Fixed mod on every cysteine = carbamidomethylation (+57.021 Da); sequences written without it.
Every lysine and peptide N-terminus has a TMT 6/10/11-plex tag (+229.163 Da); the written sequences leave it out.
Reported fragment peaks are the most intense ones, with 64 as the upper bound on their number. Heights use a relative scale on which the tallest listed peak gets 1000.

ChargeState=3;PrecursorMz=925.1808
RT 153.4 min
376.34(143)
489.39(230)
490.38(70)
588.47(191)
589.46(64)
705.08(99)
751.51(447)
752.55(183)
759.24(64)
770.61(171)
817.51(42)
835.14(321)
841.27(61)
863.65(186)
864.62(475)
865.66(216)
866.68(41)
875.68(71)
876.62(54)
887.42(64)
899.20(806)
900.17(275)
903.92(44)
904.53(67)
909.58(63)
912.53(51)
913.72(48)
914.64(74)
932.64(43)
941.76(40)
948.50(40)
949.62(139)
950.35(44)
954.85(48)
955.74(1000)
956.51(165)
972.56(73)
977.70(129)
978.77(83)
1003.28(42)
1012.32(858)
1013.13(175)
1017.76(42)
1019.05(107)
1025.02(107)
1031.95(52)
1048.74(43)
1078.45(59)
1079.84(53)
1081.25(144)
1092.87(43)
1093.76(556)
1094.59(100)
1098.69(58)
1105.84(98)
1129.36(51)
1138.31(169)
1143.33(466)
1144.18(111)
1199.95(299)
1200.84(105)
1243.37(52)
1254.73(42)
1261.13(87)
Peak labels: y1 +K 376.34; y2 +I 489.39; y3 +V 588.47; y4 +Y 751.51; y5 +I 864.62; y6 +I 977.70; y7 +A 1048.74; y8 +G 1105.84; b3 +DKD 817.51; b4 +D 932.64; b8++ 705.08; b9++ +M 770.61; b10++ +E 835.14; b11++ +G 863.65; b12++ +A 899.20; b13++ +I 955.74; b14++ +I 1012.32; b15++ +Y 1093.76; b16++ +V 1143.33; b17++ +I 1199.95; y14-H2O++ 912.53; a4 904.53; y2 isotope 490.38; y3 isotope 589.46; y4 isotope 752.55; y5 isotope 865.66; y6 isotope 978.77
Proposed sequence: DKDDELSFMEGAIIYVIK
Assignment confidence: high
Other contenders: -
Modified residues: only the fixed ones
Molecular formula: C118[13C]12H208N23[15N]3O37S
Precursor mass error: -0.8 ppm
Share of listed intensity explained: 71%
Bonds covered: 12 of 17
Protein match: Abl interactor 1 (ABI1, Q8IZP0)
Location: 460-477
Measured neutral mass: 2772.521 Da
Order not shown by the fragments: D1-D3, E5-F8

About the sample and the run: Species: Homo sapiens. Enzyme: trypsin. Tandem mass spectra were obtained on Orbitrap Fusion Lumos by means of CID fragmentation. Fragments were measured at unit resolution, so match them within 0.5 m/z.